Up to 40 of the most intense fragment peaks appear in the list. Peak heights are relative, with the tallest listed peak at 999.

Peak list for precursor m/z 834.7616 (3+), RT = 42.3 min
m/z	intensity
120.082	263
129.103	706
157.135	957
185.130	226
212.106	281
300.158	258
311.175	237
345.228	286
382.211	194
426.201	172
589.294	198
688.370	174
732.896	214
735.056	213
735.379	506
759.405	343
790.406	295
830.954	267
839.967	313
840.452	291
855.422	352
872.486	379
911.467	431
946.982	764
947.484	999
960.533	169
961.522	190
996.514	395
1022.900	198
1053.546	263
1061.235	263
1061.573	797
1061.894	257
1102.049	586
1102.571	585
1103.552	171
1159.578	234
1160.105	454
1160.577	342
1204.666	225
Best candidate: AIDPNVALEDEMGFKLAVEDLGR 99%
Formula: C109H176N28O37S
Matched intensity: 58%
Bonds covered: 14 of 22
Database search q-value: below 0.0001
From protein: Transcription termination/antitermination protein NusA (nusA, A0A4P6HLR2)
Precursor neutral mass: 2501.263 Da
Peak assignments: y17(2+) isotope at 947.484 | a2 at 157.135 | y17(2+) at 946.982 | y20(2+) at 1102.049 | y16(2+) at 911.467 | y18(2+) at 996.514 | y8 at 872.486 | y7 at 759.405 | y14(2+) at 790.406 | y3 at 345.228 | PN internal at 212.106 | y19(2+) at 1053.546 | Imm-F at 120.082 | b3 at 300.158 | PNV internal at 311.175 | y21(2+) at 1159.578 | b2 at 185.130 | y11 at 1204.666 | y13(2+) at 732.896 | y5 at 589.294 | PNVA internal at 382.211 | y6 at 688.370 | DPNV internal at 426.201

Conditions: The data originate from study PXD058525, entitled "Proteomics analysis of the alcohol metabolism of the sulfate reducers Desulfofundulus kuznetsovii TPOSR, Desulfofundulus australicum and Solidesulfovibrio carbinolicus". The sample: material: cells; genotype: wild type; treatment: electron donor: ethanol; dose: 20 mM; medium: sulfate basal medium with cobalt and vitamin B12; time: mid-exponential phase. Digestion: trypsin. The instrument in this experiment was Orbitrap Exploris 480; ions were fragmented by HCD.